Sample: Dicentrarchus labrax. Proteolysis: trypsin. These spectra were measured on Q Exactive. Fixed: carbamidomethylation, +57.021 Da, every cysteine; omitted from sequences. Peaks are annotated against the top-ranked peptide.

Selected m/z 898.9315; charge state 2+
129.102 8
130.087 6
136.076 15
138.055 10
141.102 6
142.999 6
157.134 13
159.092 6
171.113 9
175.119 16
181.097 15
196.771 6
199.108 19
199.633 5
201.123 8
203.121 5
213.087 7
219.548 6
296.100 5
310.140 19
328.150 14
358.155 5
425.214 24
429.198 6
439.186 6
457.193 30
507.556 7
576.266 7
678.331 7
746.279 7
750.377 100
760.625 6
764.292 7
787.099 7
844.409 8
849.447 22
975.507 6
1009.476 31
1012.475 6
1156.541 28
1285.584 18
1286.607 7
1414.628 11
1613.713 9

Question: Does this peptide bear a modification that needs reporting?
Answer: The answer is no.

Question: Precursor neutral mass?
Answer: The value is 1795.848 Da, the product of (m/z − 1.00728) and 2.

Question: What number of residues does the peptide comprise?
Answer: Its length is 15 residues.

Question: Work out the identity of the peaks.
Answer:
750.377 → y6
1009.476 → y8
457.193 → internal PTEE
1156.541 → y9
425.214 → y3
849.447 → y7
310.140 → internal PTE-H2O
199.108 → internal PT
1285.584 → y10
175.119 → y1
136.076 → imm. Y
181.097 → internal PT-H2O
328.150 → internal PTE
157.134 → a2
1414.628 → y11
171.113 → internal PT-CO
764.292 → internal PTEEFC
576.266 → internal PLDSY

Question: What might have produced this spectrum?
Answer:
  ALPTEEFCVPLDSYR (prob. 99%)

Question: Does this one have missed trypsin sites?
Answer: None present.

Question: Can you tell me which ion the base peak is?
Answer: That peak, m/z 750.377, is y6: the last 6 residues (PLDSYR), charge 1+.

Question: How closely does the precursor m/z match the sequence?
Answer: The computed m/z is 898.9298; the error is therefore +1.9 ppm.